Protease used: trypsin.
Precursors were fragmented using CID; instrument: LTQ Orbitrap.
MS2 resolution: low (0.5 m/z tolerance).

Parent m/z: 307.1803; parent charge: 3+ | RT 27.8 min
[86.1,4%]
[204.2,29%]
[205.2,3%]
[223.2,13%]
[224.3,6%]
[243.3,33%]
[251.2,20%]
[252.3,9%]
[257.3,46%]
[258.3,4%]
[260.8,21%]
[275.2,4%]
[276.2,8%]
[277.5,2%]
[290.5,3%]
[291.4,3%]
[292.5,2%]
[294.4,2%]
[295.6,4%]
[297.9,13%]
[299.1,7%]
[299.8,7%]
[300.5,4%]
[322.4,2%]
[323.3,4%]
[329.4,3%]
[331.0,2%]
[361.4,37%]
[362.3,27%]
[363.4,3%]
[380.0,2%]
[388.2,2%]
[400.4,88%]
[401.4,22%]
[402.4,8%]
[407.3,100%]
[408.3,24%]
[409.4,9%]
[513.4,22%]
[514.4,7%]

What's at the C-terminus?
Residue: lysine (K).

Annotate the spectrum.
276.2  y2
407.3  y3
204.2  y3++
260.8  y4++
329.4  b3
400.4  b4
513.4  b5
257.3  b5++
86.1  L/I immonium
401.4  b4 iso1
408.3  y3 iso1
514.4  b5 iso1

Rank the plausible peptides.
{"KLSAIMEK": "very likely, 90%"}

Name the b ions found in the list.
b3, b4 and b5.